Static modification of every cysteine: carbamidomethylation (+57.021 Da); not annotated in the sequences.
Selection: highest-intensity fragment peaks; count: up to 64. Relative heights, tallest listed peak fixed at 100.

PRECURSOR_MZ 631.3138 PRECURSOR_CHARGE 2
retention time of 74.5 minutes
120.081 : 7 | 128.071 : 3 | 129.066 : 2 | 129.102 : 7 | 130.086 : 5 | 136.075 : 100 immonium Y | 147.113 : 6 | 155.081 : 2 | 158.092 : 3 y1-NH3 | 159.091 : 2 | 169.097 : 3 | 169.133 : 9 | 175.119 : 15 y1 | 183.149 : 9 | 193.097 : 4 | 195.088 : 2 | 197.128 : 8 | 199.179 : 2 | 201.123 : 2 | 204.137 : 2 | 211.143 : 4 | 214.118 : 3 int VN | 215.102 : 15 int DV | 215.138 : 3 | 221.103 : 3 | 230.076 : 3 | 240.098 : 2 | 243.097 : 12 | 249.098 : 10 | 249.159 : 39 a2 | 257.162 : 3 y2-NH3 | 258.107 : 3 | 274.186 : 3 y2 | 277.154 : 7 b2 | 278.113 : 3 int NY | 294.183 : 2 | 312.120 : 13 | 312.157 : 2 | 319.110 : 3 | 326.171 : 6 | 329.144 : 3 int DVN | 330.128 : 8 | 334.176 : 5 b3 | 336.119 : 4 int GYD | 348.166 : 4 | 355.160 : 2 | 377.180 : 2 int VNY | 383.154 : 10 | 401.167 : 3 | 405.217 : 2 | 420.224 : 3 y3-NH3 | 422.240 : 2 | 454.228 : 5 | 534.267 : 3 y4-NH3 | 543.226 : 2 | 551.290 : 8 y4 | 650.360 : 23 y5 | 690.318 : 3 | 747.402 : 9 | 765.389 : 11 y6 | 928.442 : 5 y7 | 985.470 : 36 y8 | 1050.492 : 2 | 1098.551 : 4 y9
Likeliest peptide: YLGYDVNYVR (confidence 99%)
Mass error: -0.7 ppm
Explained intensity: 60%
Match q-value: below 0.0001
Neutral mass: 1260.613 Da
Residues whose order the peaks leave open: N7-Y8

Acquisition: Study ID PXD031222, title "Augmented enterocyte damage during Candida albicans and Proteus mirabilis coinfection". The study's record names Candida albicans and Proteus mirabilis HI4320. Recorded for this sample: strain: HI4320; medium: KBM cell culture medium; treatment: none (unconditioned medium); time: 5 h. Proteins were subjected to digestion with trypsin. Which instrument? Q Exactive HF.